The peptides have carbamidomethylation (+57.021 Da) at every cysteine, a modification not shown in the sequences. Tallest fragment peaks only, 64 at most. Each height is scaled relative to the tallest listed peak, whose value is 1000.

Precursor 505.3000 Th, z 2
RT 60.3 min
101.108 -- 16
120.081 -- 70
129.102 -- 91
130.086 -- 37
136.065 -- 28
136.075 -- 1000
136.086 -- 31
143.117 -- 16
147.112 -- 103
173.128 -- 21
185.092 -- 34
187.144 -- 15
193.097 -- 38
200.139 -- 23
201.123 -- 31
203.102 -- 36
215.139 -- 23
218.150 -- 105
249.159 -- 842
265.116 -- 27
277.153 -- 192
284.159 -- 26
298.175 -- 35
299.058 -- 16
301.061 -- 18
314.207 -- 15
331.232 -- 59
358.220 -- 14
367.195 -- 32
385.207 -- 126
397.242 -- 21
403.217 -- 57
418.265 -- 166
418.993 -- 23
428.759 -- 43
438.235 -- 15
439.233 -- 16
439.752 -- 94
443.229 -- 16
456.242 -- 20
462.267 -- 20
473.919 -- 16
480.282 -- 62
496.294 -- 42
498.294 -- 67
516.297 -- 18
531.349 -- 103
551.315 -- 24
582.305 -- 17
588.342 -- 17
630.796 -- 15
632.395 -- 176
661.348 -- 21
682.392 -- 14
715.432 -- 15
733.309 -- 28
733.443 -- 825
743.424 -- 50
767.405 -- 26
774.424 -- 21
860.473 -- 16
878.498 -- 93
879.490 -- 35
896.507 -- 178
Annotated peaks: 147.112 is y1 +K | 218.150 is y2 +A | 331.232 is y3 +I | 418.265 is y4 +S | 531.349 is y5 +I | 632.395 is y6 +T | 733.443 is y7 +T | 896.507 is y8 +Y | 277.153 is b2 +LY | 129.102 is y1-H2O | 130.086 is y1-NH3 | 200.139 is y2-H2O | 201.123 is y2-NH3 | 314.207 is y3-NH3 | 715.432 is y7-H2O | 358.220 is y7-H2O²⁺ | 878.498 is y8-H2O | 439.752 is y8-H2O²⁺ | 661.348 is b6-H2O | 249.159 is a2 | 496.294 is precursor-H2O²⁺ | 185.092 is int. TT-H2O | 187.144 is int. TI-CO | 203.102 is int. TT | 215.139 is int. TI | 265.116 is int. YT | 403.217 is int. TTIS | 101.108 is immonium K | 136.075 is immonium Y
Best hit: LYTTISIAK
ID confidence: 99%
Chemical formula: C47H80N10O14; Explained intensity: 81%; Backbone bonds with an ion: 8 of 8

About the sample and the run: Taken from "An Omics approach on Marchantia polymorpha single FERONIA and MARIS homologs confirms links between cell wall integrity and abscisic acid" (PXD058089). The sample is from Marchantia polymorpha. Sample details: run type: fraction series; material: thallus with rhizoids; pooled conditions: Tak-1, Tak-2, Mpfer-1, Mpmri-1; extract: strong cation exchange fractionation; fraction: SCX fraction 7. Digestion was done with trypsin. MS instrument: Q Exactive Plus | fragmentation: HCD.